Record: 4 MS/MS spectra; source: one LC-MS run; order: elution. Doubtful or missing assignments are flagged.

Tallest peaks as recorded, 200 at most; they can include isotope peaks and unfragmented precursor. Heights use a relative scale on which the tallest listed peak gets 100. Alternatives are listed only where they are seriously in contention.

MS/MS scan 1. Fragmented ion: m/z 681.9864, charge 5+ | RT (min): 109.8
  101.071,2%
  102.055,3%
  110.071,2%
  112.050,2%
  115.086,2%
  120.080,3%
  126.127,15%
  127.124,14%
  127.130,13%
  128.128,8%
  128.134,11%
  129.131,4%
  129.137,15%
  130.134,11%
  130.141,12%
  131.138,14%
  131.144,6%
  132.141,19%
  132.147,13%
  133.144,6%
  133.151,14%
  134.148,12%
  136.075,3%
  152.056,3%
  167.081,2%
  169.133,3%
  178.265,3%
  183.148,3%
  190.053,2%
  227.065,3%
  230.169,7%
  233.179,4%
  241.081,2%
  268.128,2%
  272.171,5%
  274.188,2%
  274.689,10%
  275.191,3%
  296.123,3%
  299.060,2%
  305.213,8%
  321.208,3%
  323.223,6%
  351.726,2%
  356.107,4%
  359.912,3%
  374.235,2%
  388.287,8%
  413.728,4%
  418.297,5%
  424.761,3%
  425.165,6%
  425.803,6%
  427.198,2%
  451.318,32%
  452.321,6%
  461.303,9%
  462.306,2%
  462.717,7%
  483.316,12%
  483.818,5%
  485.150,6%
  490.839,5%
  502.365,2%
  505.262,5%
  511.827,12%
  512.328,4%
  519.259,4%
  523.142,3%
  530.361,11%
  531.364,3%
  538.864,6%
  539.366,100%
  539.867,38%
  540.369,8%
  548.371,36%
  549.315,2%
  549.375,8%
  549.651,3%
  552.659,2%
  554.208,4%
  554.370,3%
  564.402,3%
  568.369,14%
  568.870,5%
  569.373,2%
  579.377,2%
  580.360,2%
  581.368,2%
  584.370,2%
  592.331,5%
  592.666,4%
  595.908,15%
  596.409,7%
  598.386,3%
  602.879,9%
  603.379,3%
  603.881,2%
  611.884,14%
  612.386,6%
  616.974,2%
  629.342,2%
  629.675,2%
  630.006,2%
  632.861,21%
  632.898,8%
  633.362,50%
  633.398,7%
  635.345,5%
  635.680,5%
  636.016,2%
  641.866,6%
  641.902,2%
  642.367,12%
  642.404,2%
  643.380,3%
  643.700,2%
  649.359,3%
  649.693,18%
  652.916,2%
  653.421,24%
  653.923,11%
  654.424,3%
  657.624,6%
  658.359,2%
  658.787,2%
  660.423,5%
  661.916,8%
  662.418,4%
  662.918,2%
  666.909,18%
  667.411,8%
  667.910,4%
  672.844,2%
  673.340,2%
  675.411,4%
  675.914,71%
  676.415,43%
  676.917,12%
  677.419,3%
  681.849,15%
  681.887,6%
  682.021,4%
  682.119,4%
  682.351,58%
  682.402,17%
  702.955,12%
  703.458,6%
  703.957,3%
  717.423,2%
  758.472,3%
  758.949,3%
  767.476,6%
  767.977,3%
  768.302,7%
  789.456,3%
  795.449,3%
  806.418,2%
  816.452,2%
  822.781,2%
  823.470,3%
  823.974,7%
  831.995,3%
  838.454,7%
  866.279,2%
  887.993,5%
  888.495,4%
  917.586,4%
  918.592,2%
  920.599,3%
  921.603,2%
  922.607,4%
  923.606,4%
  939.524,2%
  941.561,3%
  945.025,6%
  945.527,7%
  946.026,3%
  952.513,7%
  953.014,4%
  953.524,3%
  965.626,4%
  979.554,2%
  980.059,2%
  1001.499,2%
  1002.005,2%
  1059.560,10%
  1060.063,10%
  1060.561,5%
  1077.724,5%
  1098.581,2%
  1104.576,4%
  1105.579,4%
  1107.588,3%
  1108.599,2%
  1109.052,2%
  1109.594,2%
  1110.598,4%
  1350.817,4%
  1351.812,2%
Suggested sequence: (tmtpro)-LK(tmtpro)N(deam)GLSQPS(ph)EEEVDIPK(tmtpro)PK(tmtpro)
Assignment confidence: 0.90
Lower-ranked matches: none close
Calculated mass: 3404.8950 Da
What each peak is: y1 451.318; y2 548.371; y2^2 274.689; y3^2 490.839; y4 1077.724; y4^2 539.366; y4^3 359.912; y5^2 595.908; y6^2 653.421; y7^2 702.955; y8^2 767.476; y9^2 831.995; b1 418.297; b2^2 425.803; b3 965.626; b3^2 483.316; b4^2 511.827; b5^2 568.369; b6^2 611.884; b7 1350.817; b7^2 675.914; b12^2 1001.499; y2-H2O 530.361; y8-H2O^2 758.472; y12-H3PO4^2 979.554; b6-H2O^2 602.879; b7-H2O^2 666.909; b9-H3PO4^2 758.949; b10-H3PO4^2 823.470; b11-H3PO4^2 887.993; b12-H3PO4^2 952.513; b14-H3PO4^2 1059.560; int PS(ph)EE 523.142; Q immonium 101.071; E immonium 102.055; intact tag 305.213; reporter 126.127; reporter 127.124; reporter 127.130; reporter 128.128; reporter 128.134; reporter 129.131; reporter 129.137; reporter 130.134; reporter 130.141; reporter 131.138; reporter 131.144; reporter 132.141; reporter 132.147; reporter 133.144; reporter 133.151; reporter 134.148; y2^2 isotope 275.191; y1 isotope 452.321; b3^2 isotope 483.818; b4^2 isotope 512.328; y2-H2O isotope 531.364; y4^2 isotope 539.867; y4^2 2nd isotope 540.369; y2 isotope 549.375; b5^2 isotope 568.870; b5^2 2nd isotope 569.373; y5^2 isotope 596.409; b6-H2O^2 isotope 603.379; b6-H2O^2 2nd isotope 603.881; b6^2 isotope 612.386; y6^2 isotope 653.923; y6^2 2nd isotope 654.424; b7-H2O^2 isotope 667.411; b7-H2O^2 2nd isotope 667.910; b7^2 isotope 676.415; b7^2 2nd isotope 676.917; b7^2 3rd isotope 677.419; y7^2 isotope 703.458; y7^2 2nd isotope 703.957; y8^2 isotope 767.977; b10-H3PO4^2 isotope 823.974; b11-H3PO4^2 isotope 888.495; b12-H3PO4^2 isotope 953.014; b12-H3PO4^2 2nd isotope 953.524; y12-H3PO4^2 isotope 980.059; b12^2 isotope 1002.005; b14-H3PO4^2 isotope 1060.063; b14-H3PO4^2 2nd isotope 1060.561; b7 isotope 1351.812

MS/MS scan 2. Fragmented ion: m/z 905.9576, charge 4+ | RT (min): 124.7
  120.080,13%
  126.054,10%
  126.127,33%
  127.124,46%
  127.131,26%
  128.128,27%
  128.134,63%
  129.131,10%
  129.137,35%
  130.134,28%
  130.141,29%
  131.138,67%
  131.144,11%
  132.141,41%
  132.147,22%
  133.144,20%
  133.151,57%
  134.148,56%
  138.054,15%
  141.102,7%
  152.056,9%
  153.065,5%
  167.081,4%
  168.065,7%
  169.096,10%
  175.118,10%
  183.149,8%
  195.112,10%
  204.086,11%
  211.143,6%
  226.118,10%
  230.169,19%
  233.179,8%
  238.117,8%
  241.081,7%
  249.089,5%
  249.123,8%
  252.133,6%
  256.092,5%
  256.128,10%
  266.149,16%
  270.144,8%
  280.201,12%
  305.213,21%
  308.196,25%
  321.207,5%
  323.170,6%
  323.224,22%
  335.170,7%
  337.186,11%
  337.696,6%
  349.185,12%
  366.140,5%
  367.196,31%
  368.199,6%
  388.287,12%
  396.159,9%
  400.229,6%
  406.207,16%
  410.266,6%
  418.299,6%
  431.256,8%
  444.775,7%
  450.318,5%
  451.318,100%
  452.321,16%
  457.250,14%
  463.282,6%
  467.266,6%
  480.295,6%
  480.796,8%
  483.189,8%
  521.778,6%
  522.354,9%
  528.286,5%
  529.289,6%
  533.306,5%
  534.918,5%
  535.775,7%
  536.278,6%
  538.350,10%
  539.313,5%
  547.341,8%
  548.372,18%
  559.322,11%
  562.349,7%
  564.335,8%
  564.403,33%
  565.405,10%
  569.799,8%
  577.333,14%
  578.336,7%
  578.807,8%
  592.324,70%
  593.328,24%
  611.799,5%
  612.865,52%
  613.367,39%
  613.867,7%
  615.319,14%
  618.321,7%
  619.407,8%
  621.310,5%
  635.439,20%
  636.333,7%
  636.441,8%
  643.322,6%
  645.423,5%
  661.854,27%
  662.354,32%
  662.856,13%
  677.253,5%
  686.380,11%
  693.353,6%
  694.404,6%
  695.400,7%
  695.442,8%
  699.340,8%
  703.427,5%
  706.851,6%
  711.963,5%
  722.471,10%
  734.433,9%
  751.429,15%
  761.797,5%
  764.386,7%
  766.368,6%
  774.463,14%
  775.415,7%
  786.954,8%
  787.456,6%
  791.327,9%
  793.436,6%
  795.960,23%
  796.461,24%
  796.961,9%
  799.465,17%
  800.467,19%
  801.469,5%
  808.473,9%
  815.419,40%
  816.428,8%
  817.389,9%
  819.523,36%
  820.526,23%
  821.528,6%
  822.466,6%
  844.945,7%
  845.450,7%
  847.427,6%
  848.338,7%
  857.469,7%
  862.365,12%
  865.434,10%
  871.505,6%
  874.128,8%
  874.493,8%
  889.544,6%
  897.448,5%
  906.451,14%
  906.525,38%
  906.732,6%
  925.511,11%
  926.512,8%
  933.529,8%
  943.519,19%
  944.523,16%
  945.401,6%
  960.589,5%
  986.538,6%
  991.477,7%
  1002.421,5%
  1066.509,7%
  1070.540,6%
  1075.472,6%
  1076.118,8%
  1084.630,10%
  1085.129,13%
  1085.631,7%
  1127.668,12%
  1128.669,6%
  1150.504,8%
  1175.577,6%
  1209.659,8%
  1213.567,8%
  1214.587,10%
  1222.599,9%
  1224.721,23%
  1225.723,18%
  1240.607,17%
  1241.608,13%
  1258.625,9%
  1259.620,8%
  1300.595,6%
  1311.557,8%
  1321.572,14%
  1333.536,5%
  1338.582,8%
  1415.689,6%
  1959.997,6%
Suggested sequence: (tmtpro)-SAEPGS(ph)PGTSTPPLPATPPATPPAAS(ph)PSALK(tmtpro)
Assignment confidence: 0.90
Lower-ranked matches: none close
Calculated mass: 3619.8073 Da
What each peak is: y1 451.318; y2 564.403; y3 635.439; y4 722.471; y5 819.523; y5^2 410.266; y10^2 661.854; y14^2 844.945; b2 463.282; b3 592.324; y6-H3PO4^2 444.775; y7-H3PO4^2 480.295; y9-H3PO4 1127.668; y10-H3PO4 1224.721; y10-H3PO4^2 612.865; y14-H3PO4^2 795.960; b6-H3PO4 815.419; b9-H3PO4 1070.540; b9-H2O 1150.504; b11-H3PO4 1258.625; b11-H2O 1338.582; a3 564.335; int PGT-H2O 238.117; int PAT-H2O 252.133; int PGT 256.128; int PPA 266.149; int PAT 270.144; int PPL 308.196; int PPAA 337.186; int PATP 367.196; int PPLPAT 577.333; intact tag 305.213; reporter 126.127; reporter 127.124; reporter 127.131; reporter 128.128; reporter 128.134; reporter 129.131; reporter 129.137; reporter 130.134; reporter 130.141; reporter 131.138; reporter 131.144; reporter 132.141; reporter 132.147; reporter 133.144; reporter 133.151; reporter 134.148; int PATP isotope 368.199; y1 isotope 452.321; y2 isotope 565.405; int PPLPAT isotope 578.336; b3 isotope 593.328; y10-H3PO4^2 isotope 613.367; y10-H3PO4^2 2nd isotope 613.867; y3 isotope 636.441; y10^2 isotope 662.354; y10^2 2nd isotope 662.856; y14-H3PO4^2 isotope 796.461; y14-H3PO4^2 2nd isotope 796.961; b6-H3PO4 isotope 816.428; y5 isotope 820.526; y5 2nd isotope 821.528; y14^2 isotope 845.450; y9-H3PO4 isotope 1128.669; y10-H3PO4 isotope 1225.723; b11-H3PO4 isotope 1259.620

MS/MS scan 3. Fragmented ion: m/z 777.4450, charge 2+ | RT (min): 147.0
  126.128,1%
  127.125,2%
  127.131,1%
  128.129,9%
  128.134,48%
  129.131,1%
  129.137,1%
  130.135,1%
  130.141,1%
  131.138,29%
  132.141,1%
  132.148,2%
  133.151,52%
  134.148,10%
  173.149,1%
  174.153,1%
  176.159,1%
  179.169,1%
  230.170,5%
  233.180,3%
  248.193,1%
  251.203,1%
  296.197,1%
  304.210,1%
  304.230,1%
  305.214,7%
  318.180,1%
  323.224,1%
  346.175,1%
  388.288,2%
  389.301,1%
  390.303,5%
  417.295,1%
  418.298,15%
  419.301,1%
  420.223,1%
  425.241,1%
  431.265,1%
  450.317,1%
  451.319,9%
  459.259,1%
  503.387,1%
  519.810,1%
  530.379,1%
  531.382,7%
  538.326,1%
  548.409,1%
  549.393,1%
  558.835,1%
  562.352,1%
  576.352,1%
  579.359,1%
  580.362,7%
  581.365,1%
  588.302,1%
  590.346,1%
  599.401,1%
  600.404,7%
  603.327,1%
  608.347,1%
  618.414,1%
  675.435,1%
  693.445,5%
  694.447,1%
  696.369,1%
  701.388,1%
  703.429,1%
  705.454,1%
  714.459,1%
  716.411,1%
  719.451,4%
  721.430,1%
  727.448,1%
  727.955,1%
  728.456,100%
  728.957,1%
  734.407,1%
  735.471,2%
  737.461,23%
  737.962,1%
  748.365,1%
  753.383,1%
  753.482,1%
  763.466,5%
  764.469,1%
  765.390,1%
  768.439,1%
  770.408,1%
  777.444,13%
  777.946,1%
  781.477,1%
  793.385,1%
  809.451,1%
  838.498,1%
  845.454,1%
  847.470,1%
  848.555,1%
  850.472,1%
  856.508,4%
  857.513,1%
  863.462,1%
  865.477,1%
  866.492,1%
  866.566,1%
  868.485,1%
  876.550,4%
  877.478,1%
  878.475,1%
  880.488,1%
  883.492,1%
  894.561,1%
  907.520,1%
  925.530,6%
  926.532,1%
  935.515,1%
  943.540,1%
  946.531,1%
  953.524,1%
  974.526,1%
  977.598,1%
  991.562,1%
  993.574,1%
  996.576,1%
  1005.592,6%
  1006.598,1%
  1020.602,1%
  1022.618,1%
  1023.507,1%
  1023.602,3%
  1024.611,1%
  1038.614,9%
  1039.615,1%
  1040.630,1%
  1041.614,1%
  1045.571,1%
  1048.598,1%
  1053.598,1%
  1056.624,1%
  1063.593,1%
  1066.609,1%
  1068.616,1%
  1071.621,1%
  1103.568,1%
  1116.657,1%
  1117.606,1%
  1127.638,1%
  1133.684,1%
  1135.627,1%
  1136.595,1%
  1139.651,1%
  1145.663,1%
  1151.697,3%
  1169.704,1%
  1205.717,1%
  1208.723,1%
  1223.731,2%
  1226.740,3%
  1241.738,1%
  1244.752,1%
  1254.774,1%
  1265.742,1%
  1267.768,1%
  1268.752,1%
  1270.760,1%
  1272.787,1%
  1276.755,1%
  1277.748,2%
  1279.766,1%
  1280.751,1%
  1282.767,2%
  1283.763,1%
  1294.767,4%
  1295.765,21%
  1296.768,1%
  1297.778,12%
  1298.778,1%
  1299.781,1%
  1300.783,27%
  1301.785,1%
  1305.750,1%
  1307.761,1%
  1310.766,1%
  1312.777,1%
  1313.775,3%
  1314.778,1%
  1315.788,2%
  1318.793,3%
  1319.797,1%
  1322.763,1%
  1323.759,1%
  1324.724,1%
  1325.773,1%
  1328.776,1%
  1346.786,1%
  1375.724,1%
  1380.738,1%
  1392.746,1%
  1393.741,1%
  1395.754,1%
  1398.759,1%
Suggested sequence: (tmtpro)-LLS(ph)YLEK(tmtpro)
Assignment confidence: 0.45
Lower-ranked matches: (tmtpro)-ILS(ph)YLEK(tmtpro) (prob. 0.45); (tmtpro)-LIS(ph)YLEK(tmtpro) (prob. 0.05); (tmtpro)-IIS(ph)YLEK(tmtpro) (prob. 0.05)
Mass alone cannot separate the I and L versions.
What each peak is for the leading candidate: y1 451.319; y2 580.362; y3 693.445; y4 856.508; y5 1023.507; y6 1136.595; b1 418.298; b2 531.382; b5 974.526; b6 1103.568; y2-H2O 562.352; y3-H2O 675.435; y4-H2O 838.498; y5-H3PO4 925.530; y6-H3PO4 1038.614; y6-H3PO4^2 519.810; b3-H3PO4 600.404; b4-H3PO4 763.466; b5-H3PO4 876.550; b6-H3PO4 1005.592; a1 390.303; a2 503.387; a5 946.531; prec-H3PO4^2 728.456; prec-H2O^2 768.439; prec^2 777.444; intact tag 305.214; reporter 126.128; reporter 127.125; reporter 127.131; reporter 128.129; reporter 128.134; reporter 129.131; reporter 129.137; reporter 130.135; reporter 130.141; reporter 131.138; reporter 132.141; reporter 132.148; reporter 133.151; reporter 134.148; b1 isotope 419.301; y2 isotope 581.365; y3 isotope 694.447; prec-H3PO4^2 isotope 728.957; b4-H3PO4 isotope 764.469; prec^2 isotope 777.946; y4 isotope 857.513; y5-H3PO4 isotope 926.532; b6-H3PO4 isotope 1006.598; y6-H3PO4 isotope 1039.615

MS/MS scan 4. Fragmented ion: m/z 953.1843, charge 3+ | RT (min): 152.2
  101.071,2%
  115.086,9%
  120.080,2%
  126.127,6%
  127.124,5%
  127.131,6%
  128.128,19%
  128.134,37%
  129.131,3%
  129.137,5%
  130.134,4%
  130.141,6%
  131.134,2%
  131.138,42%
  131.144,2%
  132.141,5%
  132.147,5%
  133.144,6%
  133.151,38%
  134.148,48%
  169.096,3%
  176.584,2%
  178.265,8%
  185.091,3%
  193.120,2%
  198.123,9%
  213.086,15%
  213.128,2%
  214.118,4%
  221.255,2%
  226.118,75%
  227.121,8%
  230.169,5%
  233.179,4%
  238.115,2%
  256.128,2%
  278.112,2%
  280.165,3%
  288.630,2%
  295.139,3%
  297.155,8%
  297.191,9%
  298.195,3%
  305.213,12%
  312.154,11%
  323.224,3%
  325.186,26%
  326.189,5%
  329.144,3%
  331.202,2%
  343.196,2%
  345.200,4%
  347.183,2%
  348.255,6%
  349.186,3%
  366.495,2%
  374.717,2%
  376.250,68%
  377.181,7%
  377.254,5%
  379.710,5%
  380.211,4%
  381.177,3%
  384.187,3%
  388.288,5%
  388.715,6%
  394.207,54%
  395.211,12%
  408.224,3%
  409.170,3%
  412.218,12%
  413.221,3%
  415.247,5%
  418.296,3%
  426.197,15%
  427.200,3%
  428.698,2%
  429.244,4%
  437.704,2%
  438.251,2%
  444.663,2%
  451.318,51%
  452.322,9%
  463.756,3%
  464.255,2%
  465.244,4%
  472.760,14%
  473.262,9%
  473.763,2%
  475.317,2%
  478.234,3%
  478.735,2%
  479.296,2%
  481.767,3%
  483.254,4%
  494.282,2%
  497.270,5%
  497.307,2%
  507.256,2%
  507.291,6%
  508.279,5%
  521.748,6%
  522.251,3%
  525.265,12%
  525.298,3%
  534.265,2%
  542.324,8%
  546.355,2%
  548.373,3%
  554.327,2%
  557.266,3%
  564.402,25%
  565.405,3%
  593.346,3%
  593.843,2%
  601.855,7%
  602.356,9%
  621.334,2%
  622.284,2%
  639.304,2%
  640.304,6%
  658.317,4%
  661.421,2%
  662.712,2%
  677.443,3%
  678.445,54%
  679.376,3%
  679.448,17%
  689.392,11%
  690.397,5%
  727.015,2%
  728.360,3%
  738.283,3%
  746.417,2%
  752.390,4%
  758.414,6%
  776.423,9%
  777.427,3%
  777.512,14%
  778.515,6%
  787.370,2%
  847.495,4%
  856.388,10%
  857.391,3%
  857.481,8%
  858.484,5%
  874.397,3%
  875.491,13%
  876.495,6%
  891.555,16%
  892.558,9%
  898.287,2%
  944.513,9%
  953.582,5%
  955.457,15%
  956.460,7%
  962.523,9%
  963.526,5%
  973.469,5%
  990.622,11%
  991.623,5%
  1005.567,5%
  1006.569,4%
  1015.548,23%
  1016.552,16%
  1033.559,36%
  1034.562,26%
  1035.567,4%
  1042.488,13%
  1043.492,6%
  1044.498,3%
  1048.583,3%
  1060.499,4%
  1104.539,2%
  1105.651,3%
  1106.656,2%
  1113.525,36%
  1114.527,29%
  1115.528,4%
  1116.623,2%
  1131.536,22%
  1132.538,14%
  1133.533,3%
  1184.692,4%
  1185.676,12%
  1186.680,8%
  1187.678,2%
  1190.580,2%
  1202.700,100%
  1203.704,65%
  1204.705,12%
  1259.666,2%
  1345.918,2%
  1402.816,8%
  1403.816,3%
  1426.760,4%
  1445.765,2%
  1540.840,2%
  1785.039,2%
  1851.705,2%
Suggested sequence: (tmtpro)-APS(ph)FSVSAPQVSIPDVNVNLK(tmtpro)
Assignment confidence: 0.99
Lower-ranked matches: none close
Calculated mass: 2856.5284 Da
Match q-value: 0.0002
What each peak is: y1 451.318; y2 564.402; y3 678.445; y4 777.512; y5 891.555; y6 990.622; y7 1105.651; y8 1202.700; y8^2 601.855; y10 1402.816; b1 376.250; b3 640.304; b4 787.370; b5 874.397; b6 973.469; b7 1060.499; b8 1131.536; y3-NH3 661.421; y8-H2O 1184.692; y8-NH3 1185.676; y8-NH3^2 593.346; b3-H3PO4 542.324; b3-H2O 622.284; b4-H3PO4 689.392; b5-H3PO4 776.423; b5-H2O 856.388; b6-H3PO4 875.491; b6-H2O 955.457; b7-H3PO4 962.523; b7-H2O 1042.488; b8-H3PO4 1033.559; b8-H2O 1113.525; a1 348.255; int AP 169.096; int PD-CO 185.091; int PQ-CO 198.123; int PD 213.086; int VN 214.118; int PQ 226.118; int SAP 256.128; int APQ 297.155; int PDV 312.154; int PQV 325.186; int DVN 329.144; int SAPQ 384.187; int PQVS 412.218; int PDVN 426.197; int PDVNV 525.265; int PQVSI 525.298; int PDVNVN 639.304; Q immonium 101.071; F immonium 120.080; intact tag 305.213; reporter 126.127; reporter 127.124; reporter 127.131; reporter 128.128; reporter 128.134; reporter 129.131; reporter 129.137; reporter 130.134; reporter 130.141; reporter 131.134; reporter 131.138; reporter 131.144; reporter 132.141; reporter 132.147; reporter 133.144; reporter 133.151; reporter 134.148; int PQ isotope 227.121; int PQV isotope 326.189; b1 isotope 377.254; int PQVS isotope 413.221; int PDVN isotope 427.200; y1 isotope 452.322; y2 isotope 565.405; y8-NH3^2 isotope 593.843; y8^2 isotope 602.356; y3 isotope 679.448; b4-H3PO4 isotope 690.397; b5-H3PO4 isotope 777.427; y4 isotope 778.515; b5-H2O isotope 857.391; b6-H3PO4 isotope 876.495; y5 isotope 892.558; b6-H2O isotope 956.460; b7-H3PO4 isotope 963.526; y6 isotope 991.623; b8-H3PO4 isotope 1034.562; b8-H3PO4 2nd isotope 1035.567; b7-H2O isotope 1043.492; b7-H2O 2nd isotope 1044.498; y7 isotope 1106.656; b8-H2O isotope 1114.527; b8-H2O 2nd isotope 1115.528; b8 isotope 1132.538; b8 2nd isotope 1133.533; y8-NH3 isotope 1186.680; y8-NH3 2nd isotope 1187.678; y8 isotope 1203.704; y8 2nd isotope 1204.705; y10 isotope 1403.816

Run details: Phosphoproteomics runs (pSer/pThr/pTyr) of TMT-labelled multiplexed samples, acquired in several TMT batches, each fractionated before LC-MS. Conditions of this sample: fraction: 1. Digestion enzyme: trypsin. Method used for fragmentation: HCD.